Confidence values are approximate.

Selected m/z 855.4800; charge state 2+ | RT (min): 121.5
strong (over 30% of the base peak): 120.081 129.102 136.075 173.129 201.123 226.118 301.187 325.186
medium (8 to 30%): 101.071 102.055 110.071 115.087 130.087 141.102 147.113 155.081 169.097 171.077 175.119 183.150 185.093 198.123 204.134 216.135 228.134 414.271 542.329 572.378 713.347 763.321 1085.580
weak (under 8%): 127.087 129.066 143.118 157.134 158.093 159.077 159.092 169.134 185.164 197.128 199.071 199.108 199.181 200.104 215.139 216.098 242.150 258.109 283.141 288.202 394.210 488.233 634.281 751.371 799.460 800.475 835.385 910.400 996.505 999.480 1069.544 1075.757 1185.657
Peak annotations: 101.071 Imm-Q, 129.102 y1-H2O, 130.087 y1-NH3, 147.113 y1, 173.129 a2, 201.123 b2, 204.134 y2, 301.187 y3, 325.186 int(VPQ), 414.271 y4, 542.329 y5, 799.460 y8
Shortlist:
  SLVPQVSQATGVQLPGK via the M+1 peak [tentative, 50%]
  SLVPQ(+0.98)VSQATGVQLPGK [doubtful, 25%]
  SLVPQVSQ(+0.98)ATGVQLPGK [doubtful, 15%]
Species: Homo sapiens
Neutral mass: 1708.945 Da (M+1 peak)

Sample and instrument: Species sampled: Homo sapiens. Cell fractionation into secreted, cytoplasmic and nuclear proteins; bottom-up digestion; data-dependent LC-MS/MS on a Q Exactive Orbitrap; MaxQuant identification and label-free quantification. Recorded for this sample: strain: primary human umbilical vein endothelial cells (HUVEC); material: cells; extract: nuclear protein fraction; treatment: untreated control; method: Q Exactive, data-dependent label-free. The protease here was trypsin. Ions fragmented via HCD.